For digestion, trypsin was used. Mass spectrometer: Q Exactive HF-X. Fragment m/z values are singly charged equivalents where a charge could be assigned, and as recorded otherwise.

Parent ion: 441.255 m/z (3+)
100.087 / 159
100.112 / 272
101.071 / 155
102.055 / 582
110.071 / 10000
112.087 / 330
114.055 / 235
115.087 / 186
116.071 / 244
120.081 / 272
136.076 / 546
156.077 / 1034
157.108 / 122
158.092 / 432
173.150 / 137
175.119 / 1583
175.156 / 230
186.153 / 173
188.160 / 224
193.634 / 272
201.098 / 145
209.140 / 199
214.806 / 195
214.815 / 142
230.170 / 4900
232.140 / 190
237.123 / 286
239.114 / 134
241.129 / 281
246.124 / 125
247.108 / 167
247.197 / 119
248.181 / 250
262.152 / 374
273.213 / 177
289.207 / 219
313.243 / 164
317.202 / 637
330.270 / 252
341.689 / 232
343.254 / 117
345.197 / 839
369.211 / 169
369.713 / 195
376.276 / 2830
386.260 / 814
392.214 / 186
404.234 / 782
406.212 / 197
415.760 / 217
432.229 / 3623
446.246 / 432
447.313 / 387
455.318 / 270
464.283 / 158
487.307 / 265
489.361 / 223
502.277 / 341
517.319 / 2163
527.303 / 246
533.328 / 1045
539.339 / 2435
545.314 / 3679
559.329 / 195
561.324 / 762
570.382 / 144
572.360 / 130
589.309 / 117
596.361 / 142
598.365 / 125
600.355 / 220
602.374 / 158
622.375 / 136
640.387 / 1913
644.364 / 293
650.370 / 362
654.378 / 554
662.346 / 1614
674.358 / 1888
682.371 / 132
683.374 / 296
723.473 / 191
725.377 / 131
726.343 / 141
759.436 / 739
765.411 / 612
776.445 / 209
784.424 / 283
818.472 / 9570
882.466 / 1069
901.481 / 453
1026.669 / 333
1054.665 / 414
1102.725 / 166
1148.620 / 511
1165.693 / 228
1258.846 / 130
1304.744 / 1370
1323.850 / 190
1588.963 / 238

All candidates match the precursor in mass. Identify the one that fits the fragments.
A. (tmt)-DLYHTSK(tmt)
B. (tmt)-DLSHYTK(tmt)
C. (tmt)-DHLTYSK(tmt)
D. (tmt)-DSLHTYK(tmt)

D; (tmt)-DSLHTYK(tmt). Matched b and y ions stand at 2 for A, 6 for B, 2 for C and 9 for D.

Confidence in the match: 99%
Annotated peaks: 110.071 -> Imm-H, 136.076 -> Imm-Y, 230.170 -> intact tag, 239.114 -> int. HT, 317.202 -> a1, 341.689 -> b4++, 345.197 -> b1, 376.276 -> y1, 392.214 -> b5++, 404.234 -> a2, 432.229 -> b2, 517.319 -> a3, 527.303 -> b3-H2O, 539.339 -> y2, 545.314 -> b3, 622.375 -> y3-H2O, 640.387 -> y3, 654.378 -> a4, 682.371 -> b4, 759.436 -> y4-H2O, 765.411 -> b5-H2O